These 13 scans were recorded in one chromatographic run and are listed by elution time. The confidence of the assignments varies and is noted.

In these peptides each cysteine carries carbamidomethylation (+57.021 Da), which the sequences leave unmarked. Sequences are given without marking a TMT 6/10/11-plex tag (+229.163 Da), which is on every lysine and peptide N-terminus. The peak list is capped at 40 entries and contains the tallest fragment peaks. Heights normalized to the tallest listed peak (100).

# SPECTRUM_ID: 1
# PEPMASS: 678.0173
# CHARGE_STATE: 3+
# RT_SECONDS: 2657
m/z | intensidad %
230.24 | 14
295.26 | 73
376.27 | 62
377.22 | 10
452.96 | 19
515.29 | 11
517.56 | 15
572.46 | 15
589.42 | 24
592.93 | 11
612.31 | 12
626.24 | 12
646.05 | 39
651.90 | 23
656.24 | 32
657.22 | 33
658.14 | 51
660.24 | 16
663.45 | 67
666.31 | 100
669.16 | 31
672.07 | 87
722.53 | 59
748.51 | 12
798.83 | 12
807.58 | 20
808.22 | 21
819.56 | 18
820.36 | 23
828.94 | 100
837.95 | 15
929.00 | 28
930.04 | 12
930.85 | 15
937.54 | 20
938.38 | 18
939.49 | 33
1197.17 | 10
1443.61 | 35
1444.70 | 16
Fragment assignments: y1 +K (376.27) | y3 +GR (589.42) | y3++ (295.26) | y6++ +TVD (452.96) | y7++ +E (517.56) | y8++ +E[+21.9819] (592.93) | y9++ +E (657.22) | b3 +VGE (515.29) | b11 (1443.61) | b11++ (722.53) | b13++ +GR (828.94) | b4 or y3-NH3 (572.46) | parent-H2O+++ (672.07) | y1 isotope (377.22) | b11 isotope (1444.70)
Top hit: VGEGFEEETVDGRK + a sodium ion in place of a proton (+21.982 Da) (site open)
Certainty: strong, 90%

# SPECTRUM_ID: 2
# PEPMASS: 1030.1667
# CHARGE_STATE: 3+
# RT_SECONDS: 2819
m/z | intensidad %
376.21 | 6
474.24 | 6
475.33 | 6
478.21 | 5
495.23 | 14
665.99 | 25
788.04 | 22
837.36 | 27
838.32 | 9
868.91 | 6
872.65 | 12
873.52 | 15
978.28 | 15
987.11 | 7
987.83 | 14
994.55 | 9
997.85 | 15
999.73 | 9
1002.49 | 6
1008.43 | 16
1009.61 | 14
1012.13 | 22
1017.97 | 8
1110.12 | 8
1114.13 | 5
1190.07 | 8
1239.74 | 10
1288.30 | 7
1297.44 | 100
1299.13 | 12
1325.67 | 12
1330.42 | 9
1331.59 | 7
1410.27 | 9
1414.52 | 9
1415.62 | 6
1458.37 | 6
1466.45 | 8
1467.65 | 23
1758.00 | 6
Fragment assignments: y5 (495.23) | y14 (1414.52) | b2 +ED (474.24) | b7 (1330.42) | b7++ (665.99) | b9++ +PF (788.04) | b10++ +V (837.36) | b13++ +ATQ (987.83) | b16++ +SSA (1110.12) | b17++ +C (1190.07) | b18++ +V (1239.74) | b19++ +D (1297.44) | b20++ +G (1325.67) | b23++ +PAN (1466.45) | y5-NH3 (478.21) | b19-H2O++ (1288.30) | b7 isotope (1331.59) | y14 isotope (1415.62)
Top hit: EDQKQNEPFVATQSSACVDGPANH as its M+1 isotope
Certainty: very strong, 99%
Bond coverage: 11 of 23

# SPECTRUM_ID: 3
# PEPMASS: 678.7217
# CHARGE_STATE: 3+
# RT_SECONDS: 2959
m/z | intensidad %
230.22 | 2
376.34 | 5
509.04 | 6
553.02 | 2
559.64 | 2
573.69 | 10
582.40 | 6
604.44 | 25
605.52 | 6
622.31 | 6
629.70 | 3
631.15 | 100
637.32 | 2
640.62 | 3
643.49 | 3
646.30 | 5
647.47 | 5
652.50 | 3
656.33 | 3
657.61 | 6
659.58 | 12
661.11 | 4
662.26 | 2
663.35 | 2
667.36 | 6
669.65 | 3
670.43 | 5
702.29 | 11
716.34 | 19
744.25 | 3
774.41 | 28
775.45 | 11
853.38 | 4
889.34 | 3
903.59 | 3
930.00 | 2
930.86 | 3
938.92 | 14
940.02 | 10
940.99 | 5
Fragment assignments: y1 +K (376.34) | y3 +PM (604.44) | y5 +GI (774.41) | b5++ (509.04) | b6++ +E (573.69) | b7++ +N[+0.9840] (631.15) | b8++ +G (659.58) | b9++ +I (716.34) | y3 isotope (605.52) | y5 isotope (775.45)
Top hit: VNSKEEN[+0.9840]GIPMK
Certainty: very strong, 98%
Error: -0.1 ppm; Bond coverage: 6 of 11

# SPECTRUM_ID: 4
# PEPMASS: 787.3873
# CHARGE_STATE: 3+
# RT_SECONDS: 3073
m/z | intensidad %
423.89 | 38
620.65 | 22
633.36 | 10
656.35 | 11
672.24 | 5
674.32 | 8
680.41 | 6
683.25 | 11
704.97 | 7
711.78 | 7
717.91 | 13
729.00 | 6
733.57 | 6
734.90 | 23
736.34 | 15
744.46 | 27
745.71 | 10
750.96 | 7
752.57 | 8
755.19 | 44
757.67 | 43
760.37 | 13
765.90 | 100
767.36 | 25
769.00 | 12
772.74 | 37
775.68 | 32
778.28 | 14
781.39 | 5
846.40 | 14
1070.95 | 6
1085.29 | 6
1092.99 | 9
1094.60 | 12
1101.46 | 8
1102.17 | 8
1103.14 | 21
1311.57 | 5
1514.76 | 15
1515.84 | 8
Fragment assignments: -
Top hit: none found

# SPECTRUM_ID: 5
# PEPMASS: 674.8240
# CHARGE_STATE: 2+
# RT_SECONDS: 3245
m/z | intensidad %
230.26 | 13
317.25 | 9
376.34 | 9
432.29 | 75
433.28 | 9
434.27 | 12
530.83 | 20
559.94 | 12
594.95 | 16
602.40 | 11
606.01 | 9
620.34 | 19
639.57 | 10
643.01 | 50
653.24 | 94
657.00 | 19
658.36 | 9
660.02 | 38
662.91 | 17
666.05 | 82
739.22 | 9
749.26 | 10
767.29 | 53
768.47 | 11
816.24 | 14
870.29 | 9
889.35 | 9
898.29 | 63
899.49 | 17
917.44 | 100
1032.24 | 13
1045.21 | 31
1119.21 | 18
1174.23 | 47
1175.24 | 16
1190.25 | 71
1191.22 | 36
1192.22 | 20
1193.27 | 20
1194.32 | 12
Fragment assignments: y6 (816.24) | y7 +T (917.44) | y8 +D (1032.24) | b1 +S (317.25) | b2 +D (432.29) | b4 +TS (620.34) | b5 +F (767.29) | b6 +M (898.29) | b7 +F (1045.21) | b8 +Q[+0.9840] (1174.23) | b5-H2O (749.26) | a5 (739.22) | a6 (870.29) | parent-H2O++ (666.05) | b2 isotope (433.28) | b5 isotope (768.47) | b6 isotope (899.49) | b8 isotope (1175.24)
Top hit: SDTSFMFQ[+0.9840]R
Certainty: very strong, 99%
Error: +0.2 ppm; Bond coverage: 8 of 8

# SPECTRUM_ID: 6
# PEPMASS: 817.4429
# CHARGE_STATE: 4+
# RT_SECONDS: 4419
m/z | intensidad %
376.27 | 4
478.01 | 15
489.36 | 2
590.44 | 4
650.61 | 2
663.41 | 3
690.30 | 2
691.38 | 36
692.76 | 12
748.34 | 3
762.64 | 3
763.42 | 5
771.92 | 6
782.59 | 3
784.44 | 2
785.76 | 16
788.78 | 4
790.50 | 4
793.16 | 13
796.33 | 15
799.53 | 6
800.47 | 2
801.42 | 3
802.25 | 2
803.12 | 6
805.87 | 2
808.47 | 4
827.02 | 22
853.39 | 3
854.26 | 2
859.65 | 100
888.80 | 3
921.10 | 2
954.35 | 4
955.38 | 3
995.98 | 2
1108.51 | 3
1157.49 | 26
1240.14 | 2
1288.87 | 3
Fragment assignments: y1 +K (376.27) | y2 +L (489.36) | y3 +T (590.44) | y7++ (478.01) | y13++ (801.42) | y22++ (1288.87) | y22+++ (859.65) | b4 (691.38) | b19++ (1157.49) | y5-H2O (782.59) | b16-H3PO4++ (995.98) | y22-H3PO4+++ or y21+++ (827.02)
Top hit: QHPVPPPAQNQNQVRS[+79.9663]PGAPGPLTLK
Certainty: moderate, 75%
Other candidates: anything else - very weak, 25%

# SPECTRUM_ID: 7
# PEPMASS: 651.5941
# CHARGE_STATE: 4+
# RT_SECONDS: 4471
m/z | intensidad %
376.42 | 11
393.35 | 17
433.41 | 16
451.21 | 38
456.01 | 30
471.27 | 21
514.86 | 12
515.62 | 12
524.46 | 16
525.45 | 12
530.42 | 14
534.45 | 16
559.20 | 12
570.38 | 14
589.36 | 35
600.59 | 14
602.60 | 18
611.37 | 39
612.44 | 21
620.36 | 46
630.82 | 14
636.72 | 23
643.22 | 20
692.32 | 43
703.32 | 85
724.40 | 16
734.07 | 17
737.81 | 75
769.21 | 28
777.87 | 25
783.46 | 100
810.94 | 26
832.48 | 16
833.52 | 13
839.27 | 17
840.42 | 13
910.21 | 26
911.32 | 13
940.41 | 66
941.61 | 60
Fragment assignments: y5 (611.37) | y6 +I (724.40) | y7 +D (839.27) | y8 +T (940.41) | y10++ +CV (600.59) | y17++ (910.21) | b3++ +KPT (393.35) | b4++ +D (451.21) | b6++ +GA (514.86) | b10++ (703.32) | b12++ +CV (832.48) | y5 isotope (612.44)
Top hit: KPTDGASSSN[+0.9840]CVTDISHLVR
Certainty: weak, 40%
Other candidates: anything else - weak, 60%

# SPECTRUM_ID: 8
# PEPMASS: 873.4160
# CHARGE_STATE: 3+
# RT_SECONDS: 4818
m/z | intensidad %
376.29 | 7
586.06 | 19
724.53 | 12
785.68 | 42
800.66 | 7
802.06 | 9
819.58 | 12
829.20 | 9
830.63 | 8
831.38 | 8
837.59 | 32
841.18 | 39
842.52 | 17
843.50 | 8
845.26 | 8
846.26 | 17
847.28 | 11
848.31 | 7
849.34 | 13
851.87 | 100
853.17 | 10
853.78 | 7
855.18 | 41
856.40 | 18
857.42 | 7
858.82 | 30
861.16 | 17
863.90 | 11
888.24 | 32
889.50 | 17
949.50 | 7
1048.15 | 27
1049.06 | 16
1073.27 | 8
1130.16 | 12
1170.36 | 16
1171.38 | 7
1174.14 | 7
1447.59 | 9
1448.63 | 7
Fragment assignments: y8 (888.24) | y11 +PGQ (1170.36) | y15++ (785.68) | y16++ +S (829.20) | b8 (1048.15) | b12 (1447.59) | b12++ (724.53) | b20++ (1130.16) | a6 (846.26) | y11++ or y5-NH3 (586.06) | y17-NH3++ or y17-H2O++ (863.90) | b8 isotope (1049.06) | y11 isotope (1171.38) | b12 isotope (1448.63)
Top hit: MNSPSQSSPGMNPGQPTSMLSPR as its M+1 isotope
Certainty: very weak, 35%
Other candidates: MNSPSQSSPGMN[+0.9840]PGQPTSMLSPR - very weak, 20%; MN[+0.9840]SPSQSSPGMNPGQPTSMLSPR - very weak, 5%; anything else - weak, 40%
A deamidated peptide is hard to tell from a heavier isotope of the unmodified one.

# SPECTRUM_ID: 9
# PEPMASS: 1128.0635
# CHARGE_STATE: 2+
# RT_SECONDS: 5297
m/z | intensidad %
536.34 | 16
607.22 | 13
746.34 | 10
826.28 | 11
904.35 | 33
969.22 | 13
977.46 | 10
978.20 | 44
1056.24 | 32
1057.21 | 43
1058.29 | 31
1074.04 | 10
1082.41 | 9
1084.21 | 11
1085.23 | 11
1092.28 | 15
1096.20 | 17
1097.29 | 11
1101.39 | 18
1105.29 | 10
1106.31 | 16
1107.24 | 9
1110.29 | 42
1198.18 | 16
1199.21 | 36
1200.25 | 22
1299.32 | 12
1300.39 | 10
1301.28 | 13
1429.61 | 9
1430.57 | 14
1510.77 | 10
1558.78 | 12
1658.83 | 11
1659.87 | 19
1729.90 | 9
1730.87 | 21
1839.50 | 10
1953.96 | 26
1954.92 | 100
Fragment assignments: y6 (746.34) | y8 +FY (1056.24) | y11 +EQ[+0.9840]D (1429.61) | y16 (1954.92) | y16++ (978.20) | b6 (826.28) | b8 +EQ[+0.9840] (1084.21) | b9 +D (1199.21) | y15-H2O (1839.50) | b9 isotope (1200.25)
Top hit: APQATQEQ[+0.9840]DFYTVELER
Certainty: weak, 40%
Other candidates: APQATQEQDFYTVELER as its M+1 isotope - very weak, 10%; anything else - weak, 50%
A deamidated peptide is hard to tell from a heavier isotope of the unmodified one.

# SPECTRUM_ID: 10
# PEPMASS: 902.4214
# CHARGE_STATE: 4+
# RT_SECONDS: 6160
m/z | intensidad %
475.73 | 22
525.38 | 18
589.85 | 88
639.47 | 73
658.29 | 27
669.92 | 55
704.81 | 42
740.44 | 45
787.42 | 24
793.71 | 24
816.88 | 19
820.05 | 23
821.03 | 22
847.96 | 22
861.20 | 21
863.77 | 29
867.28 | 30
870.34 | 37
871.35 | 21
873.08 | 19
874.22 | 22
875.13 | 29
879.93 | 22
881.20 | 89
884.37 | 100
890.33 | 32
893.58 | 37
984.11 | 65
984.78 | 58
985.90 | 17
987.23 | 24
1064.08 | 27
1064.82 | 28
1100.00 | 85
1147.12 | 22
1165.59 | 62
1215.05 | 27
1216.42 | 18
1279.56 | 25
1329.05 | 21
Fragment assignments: y13++ (669.92) | y16++ +CLN[+0.9840] (863.77) | y19++ +PSG (984.78) | y20++ +C (1064.82) | y21++ +A (1100.00) | y22++ +M (1165.59) | y23++ +V (1215.05) | y24++ +E (1279.56) | y25++ +V (1329.05) | b4 (787.42) | b5++ +Y (475.73) | b6++ +V (525.38) | b7++ +E (589.85) | b8++ +V (639.47) | b9++ +M (704.81) | b10++ +A (740.44)
Top hit: CPYHYVEVMACPSGCLN[+0.9840]GGGQLQAPDRPSR
Certainty: moderate, 80%
Other candidates: anything else - very weak, 20%

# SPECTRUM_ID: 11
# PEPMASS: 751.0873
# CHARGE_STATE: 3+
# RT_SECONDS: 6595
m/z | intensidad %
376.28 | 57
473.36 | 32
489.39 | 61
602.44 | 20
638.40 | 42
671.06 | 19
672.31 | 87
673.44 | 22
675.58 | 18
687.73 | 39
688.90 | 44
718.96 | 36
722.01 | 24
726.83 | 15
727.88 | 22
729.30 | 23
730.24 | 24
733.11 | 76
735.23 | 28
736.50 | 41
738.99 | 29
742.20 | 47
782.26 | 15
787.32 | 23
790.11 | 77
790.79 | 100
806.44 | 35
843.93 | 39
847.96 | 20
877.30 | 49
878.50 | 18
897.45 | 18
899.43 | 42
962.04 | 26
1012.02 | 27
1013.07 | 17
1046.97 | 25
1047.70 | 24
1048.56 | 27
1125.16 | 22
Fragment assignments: y1 +K (376.28) | y3 +YV (638.40) | y6 +PAA (877.30) | y11++ (733.11) | y12++ +D (790.79) | y13++ +N[+0.9840] (847.96) | y14++ +V (897.45) | y15++ +E (962.04) | b4 (672.31) | b5 +D (787.32) | b10++ (687.73) | b11++ +P (736.50) | b11-NH3++ or b11-H2O++ (727.88) | b4 isotope (673.44) | y6 isotope (878.50)
Top hit: VEVN[+0.9840]DRQGFVPAAYVK
Certainty: very strong, 99%
Error: -0.6 ppm; Bond coverage: 9 of 15

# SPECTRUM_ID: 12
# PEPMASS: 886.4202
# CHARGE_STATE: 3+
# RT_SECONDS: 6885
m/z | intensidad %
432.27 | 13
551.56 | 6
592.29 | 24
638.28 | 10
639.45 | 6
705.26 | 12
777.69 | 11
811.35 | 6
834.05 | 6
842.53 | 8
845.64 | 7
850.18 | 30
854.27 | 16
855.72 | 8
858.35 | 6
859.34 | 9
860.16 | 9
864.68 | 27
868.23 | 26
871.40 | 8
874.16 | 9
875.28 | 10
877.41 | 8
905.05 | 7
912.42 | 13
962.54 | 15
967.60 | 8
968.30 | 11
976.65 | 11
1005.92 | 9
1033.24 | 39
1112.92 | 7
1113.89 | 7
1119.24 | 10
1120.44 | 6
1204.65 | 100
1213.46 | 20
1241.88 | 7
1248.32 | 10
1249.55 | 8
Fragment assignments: y4 (432.27) | y5 +C (592.29) | b12++ (811.35) | b14++ +DS (912.42) | b16++ +Q[+0.9840]I (1033.24) | b19++ +CTV (1213.46) | b20++ +G (1241.88) | b19-H2O++ (1204.65) | y6 or y12++ (705.26)
Top hit: VLGENYTLEDEEDSQ[+0.9840]ICTVGR
Certainty: very weak, 30%
Other candidates: VLGEN[+0.9840]YTLEDEEDSQICTVGR - very weak, 10%; anything else - weak, 60%
The site of the modification is ambiguous.

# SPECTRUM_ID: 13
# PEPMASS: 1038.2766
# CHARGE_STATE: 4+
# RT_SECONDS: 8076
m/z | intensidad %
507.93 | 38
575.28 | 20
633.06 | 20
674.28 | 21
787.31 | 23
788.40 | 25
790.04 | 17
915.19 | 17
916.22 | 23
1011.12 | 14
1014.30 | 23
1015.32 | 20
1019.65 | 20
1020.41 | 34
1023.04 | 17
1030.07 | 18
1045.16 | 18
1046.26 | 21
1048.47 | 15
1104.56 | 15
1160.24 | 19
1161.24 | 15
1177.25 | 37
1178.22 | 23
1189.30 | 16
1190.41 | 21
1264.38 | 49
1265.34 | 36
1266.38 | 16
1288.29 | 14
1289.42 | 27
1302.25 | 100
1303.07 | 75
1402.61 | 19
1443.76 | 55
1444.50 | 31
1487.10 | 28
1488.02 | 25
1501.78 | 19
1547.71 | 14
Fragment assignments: y14++ (790.04) | y20++ (1104.56) | y24++ (1302.25) | y28++ (1487.10) | b11 (1014.30) | b12 +Y (1177.25) | b13 +S (1264.38) | y4-NH3 (674.28) | a9 (787.31) | y10 or y22++ (1189.30) | b12 isotope (1178.22) | b13 isotope (1265.34)
Top hit: ASGAGGAGGQAYSPGQPQGLLGPQAYGQGFGGGQAQDLSK as its M+1 isotope
Certainty: strong, 85%
Other candidates: anything else - very weak, 15%
Bond coverage: 6 of 39

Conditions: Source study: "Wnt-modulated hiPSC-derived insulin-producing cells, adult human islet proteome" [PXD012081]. Species sampled: Homo sapiens. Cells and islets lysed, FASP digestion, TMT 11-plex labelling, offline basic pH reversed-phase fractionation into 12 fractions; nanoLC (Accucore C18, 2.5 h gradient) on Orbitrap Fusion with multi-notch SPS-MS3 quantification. Experimental condition: run type: fraction series; material: hiPSC-derived pancreatic endocrine cells and adult pancreatic islets (mixed in TMT pool); extract: basic pH reversed-phase peptide fraction. For digestion, trypsin was used. MS instrument: Orbitrap Fusion | fragmentation: CID. MS2 resolution: low (0.5 m/z tolerance).